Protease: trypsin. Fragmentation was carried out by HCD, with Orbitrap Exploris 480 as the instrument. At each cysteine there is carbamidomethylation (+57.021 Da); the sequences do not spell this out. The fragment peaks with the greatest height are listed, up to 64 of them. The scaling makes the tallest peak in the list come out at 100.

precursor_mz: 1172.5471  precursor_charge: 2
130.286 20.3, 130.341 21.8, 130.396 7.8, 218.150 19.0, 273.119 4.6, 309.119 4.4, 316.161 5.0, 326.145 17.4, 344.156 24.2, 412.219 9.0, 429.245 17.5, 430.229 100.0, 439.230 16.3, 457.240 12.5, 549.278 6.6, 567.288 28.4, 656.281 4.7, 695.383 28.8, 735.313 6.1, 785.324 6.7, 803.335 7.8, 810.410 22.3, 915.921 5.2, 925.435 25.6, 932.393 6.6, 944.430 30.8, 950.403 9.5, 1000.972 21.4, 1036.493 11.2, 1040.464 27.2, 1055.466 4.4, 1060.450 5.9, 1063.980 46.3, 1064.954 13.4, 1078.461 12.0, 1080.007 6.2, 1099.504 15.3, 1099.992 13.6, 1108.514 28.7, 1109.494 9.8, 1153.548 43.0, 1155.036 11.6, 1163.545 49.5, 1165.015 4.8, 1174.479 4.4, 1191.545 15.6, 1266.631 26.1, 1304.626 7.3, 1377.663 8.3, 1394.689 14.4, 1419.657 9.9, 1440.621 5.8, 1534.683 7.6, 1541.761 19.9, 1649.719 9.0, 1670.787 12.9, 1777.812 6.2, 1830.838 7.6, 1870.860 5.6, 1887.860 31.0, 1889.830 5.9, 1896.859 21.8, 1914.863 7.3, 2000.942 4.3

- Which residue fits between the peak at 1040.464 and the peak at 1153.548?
  Gap of 113.084 observed, consistent with residue mass 113.084 for leucine or isoleucine (L/I).

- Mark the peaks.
  y2 +AK	218.150
y4 +PD	430.229
y5 +H	567.288
y6 +K	695.383
y7 +D	810.410
y8 +D	925.435
y9 +D	1040.464
y10 +L	1153.548
y11 +I	1266.631
y12 +Q	1394.689
y13 +F	1541.761
y14 +E	1670.787
y15 +C	1830.838
y15²⁺	915.921
y16 +G	1887.860
y16²⁺	944.430
y17 +I	2000.942
y17²⁺	1000.972
y18²⁺ +A	1036.493
y19²⁺ +S	1080.007
y20²⁺ +G	1108.514
b4	273.119
b5 +A	344.156
b6 +I	457.240
b9 +GCE	803.335
b10 +F	950.403
b11 +Q	1078.461
b12 +I	1191.545
b13 +L	1304.626
b14 +D	1419.657
b15 +D	1534.683
b16 +D	1649.719
b17 +K	1777.812
b18 +H	1914.863
b20²⁺ +PD	1063.980
b21²⁺ +A	1099.504
y4-H2O	412.219
y5-H2O	549.278
y12-NH3	1377.663
b5-H2O	326.145
b6-H2O	439.230
b8-H2O	656.281
b9-H2O	785.324
b10-H2O	932.393
b11-H2O	1060.450
b18-H2O	1896.859
b20-NH3²⁺	1055.466
a5	316.161
a6	429.245
prec-H2O²⁺	1163.545

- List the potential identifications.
  1. GAGSAIGCEFQILDDDKHPDAK [0.99]

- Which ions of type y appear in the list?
  y2, y4, y5, y6, y7, y8, y9, y10, y11, y12, y13, y14, y15, y16, y17, y18, y19 and y20.

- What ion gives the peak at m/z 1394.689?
  The peak at m/z 1394.689 is assigned to y12, which represents the last 12 residues (QILDDDKHPDAK), charge 1+.

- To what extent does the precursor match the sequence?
  Theoretical m/z = 1172.5473, thus error = -0.2 ppm.